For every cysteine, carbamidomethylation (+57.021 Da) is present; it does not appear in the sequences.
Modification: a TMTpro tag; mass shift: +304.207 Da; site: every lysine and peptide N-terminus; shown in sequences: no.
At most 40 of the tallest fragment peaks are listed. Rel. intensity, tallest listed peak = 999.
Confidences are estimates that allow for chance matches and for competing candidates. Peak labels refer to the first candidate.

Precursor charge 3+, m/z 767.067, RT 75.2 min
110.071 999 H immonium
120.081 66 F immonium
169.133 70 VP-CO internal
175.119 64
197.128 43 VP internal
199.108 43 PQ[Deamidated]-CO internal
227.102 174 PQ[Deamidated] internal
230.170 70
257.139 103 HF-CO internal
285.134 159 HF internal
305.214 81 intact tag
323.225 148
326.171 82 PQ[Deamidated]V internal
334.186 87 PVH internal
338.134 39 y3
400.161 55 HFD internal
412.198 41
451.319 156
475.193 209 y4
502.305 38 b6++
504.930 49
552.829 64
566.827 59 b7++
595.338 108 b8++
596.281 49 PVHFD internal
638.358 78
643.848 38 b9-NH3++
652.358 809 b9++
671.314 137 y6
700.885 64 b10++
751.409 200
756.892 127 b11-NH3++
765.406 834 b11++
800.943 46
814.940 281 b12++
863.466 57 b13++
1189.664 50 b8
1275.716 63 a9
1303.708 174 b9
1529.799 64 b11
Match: RVVIACEGNPQ[Deamidated]VPVHFDG - high
Formula: C95[13C]7H160N26[15N]2O30S | Theoretical neutral mass: 2298.1751 Da | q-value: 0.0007 | Source protein: Ribonuclease 4 (RNASE4, P34096) | Position in protein: 130-147 | Organism: Homo sapiens | Stretches of unproven order: R1-C6, F16-G18

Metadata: The sample was taken from Homo sapiens. enzyme=trypsin. Acquisition: HCD on Orbitrap Exploris 480.